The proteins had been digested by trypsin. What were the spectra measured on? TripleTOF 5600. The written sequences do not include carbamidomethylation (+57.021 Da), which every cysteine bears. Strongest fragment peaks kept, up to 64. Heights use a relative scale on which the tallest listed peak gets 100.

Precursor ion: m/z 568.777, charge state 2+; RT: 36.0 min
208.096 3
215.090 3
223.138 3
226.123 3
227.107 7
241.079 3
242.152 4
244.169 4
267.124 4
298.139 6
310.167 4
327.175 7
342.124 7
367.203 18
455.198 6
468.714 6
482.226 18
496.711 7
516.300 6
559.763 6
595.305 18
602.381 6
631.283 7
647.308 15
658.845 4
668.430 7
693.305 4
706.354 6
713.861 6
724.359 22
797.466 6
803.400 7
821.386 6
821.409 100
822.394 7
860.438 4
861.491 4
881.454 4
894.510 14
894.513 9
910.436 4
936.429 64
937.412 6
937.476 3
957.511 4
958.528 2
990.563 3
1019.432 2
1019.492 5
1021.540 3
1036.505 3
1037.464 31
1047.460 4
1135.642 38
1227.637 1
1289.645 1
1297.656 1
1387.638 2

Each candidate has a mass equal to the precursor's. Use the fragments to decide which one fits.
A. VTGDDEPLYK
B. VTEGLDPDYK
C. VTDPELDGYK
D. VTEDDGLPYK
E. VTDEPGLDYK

VTDPELDGYK, candidate C.

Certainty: 0.99
Peak labels: 298.139 -> b3-H2O | 367.203 -> y3 | 468.714 -> y8++ | 482.226 -> y4 | 559.763 -> prec-H2O++ | 595.305 -> y5 | 706.354 -> y6-H2O | 724.359 -> y6 | 803.400 -> y7-H2O | 821.409 -> y7 | 936.429 -> y8 | 1037.464 -> y9